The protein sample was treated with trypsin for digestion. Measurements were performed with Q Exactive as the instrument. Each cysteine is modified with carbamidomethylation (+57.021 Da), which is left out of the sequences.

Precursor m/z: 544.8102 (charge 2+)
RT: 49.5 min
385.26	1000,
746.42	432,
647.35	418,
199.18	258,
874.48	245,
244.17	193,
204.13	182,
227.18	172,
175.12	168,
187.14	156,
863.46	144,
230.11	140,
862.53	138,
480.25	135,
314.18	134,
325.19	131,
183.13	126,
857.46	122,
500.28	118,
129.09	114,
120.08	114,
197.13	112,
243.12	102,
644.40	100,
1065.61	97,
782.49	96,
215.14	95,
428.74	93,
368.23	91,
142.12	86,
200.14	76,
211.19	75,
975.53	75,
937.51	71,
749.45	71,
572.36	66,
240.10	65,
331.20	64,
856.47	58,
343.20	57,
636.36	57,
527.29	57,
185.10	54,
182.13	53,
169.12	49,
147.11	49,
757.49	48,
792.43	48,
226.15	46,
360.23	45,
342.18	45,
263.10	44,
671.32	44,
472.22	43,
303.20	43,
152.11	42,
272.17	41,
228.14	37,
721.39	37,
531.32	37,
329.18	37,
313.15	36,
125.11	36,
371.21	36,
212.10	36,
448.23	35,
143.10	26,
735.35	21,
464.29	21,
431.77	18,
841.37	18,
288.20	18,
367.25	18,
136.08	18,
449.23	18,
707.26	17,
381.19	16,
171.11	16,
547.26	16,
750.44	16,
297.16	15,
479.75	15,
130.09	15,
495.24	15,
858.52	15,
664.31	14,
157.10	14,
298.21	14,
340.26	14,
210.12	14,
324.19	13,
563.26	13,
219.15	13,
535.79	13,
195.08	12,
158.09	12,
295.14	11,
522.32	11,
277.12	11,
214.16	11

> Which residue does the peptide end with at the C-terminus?
R = arginine.

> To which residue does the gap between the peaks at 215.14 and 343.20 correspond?
Here the gap is 128.06, a match for glutamine (Q) with its residue mass of 128.06.

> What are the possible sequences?
LTQVFDPIR
Probability: 0.99
Runners-up: nothing close

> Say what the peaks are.
- Imm-F, 120.08
- y1-NH3, 158.09
- y1, 175.12
- a2, 187.14
- b2-H2O, 197.13
- int QV-CO, 200.14
- int TQ-H2O, 212.10
- b2, 215.14
- int QV, 228.14
- int TQ, 230.11
- int FD, 263.10
- y2, 288.20
- b3-H2O, 325.19
- int TQV, 329.18
- b3, 343.20
- y3-H2O, 367.25
- y3-NH3, 368.23
- y3, 385.26
- y7-H2O 2+, 428.74
- y8-NH3 2+, 479.75
- y4, 500.28
- y5, 647.35
- y6, 746.42
- y7-H2O, 856.47
- y7-NH3, 857.46
- y7, 874.48
- y8, 975.53

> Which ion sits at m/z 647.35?
The signal at m/z 647.35 corresponds to y5, namely the last 5 residues (FDPIR), charge 1+.

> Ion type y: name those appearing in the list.
y1, y2, y3, y4, y5, y6, y7 and y8.